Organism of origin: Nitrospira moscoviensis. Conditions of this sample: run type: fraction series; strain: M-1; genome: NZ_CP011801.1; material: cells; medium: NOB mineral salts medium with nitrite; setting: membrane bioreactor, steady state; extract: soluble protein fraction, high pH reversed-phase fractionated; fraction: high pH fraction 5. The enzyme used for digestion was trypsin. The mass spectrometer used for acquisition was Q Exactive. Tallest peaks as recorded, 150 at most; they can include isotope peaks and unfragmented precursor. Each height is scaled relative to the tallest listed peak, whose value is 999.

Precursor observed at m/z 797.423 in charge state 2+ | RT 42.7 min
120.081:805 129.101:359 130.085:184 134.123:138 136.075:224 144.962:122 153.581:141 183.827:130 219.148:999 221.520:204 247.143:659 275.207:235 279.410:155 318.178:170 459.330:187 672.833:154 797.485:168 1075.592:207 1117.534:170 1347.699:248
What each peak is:
- y2 +KK, 275.207
- y4 +AI, 459.330
- y10, 1075.592
- y14, 1347.699
- b2 +FV, 247.143
- b3 +A, 318.178
- y1-H2O, 129.101
- y1-NH3, 130.085
- a2, 219.148
- Imm-F, 120.081
Match: FVASGGTASLDEAIKK
Estimated confidence: very likely
Close rivals: nothing close
Molecular formula: C70H116N18O24
Theoretical neutral mass: 1592.8410 Da
Share of listed intensity explained: 72%
Cleavages seen: 5 of 15
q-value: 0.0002
From protein: Pyruvate:ferredoxin oxidoreductase gamma subunit (porC, A0A0K2G9G6)
Location: 177-192
Organism: Nitrospira moscoviensis
Order taken from the database: F1-V2, S4-G6, T7-E12, A13-I14